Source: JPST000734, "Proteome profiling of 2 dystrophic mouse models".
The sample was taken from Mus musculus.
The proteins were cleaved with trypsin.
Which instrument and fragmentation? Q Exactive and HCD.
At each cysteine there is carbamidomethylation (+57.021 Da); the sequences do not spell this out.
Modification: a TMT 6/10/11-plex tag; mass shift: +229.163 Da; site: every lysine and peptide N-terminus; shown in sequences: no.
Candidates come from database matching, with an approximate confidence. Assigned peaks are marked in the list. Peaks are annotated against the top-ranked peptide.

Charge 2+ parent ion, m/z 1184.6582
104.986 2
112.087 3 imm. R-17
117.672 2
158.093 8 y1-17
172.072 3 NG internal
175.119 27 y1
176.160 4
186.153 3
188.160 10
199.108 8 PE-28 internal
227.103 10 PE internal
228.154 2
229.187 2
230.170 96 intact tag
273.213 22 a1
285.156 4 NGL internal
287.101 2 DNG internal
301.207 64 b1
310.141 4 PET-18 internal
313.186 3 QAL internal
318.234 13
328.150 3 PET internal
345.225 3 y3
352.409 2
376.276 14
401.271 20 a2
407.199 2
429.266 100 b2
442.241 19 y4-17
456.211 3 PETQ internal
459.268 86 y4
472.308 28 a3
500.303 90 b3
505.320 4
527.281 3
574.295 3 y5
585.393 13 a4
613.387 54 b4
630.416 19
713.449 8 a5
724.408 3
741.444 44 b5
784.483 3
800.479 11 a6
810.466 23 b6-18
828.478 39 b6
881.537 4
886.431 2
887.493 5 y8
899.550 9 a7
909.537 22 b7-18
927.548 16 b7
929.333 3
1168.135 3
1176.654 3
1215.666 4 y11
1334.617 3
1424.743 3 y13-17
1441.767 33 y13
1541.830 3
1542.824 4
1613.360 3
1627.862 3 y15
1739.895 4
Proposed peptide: AQALQSVPETQVSILDNGLR [99%]
PTMs: only the fixed ones; Intensity explained: 88%; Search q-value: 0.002; Taxon: Mus musculus; Precursor neutral mass: 2367.302 Da; Specificity: one end was not made by the enzyme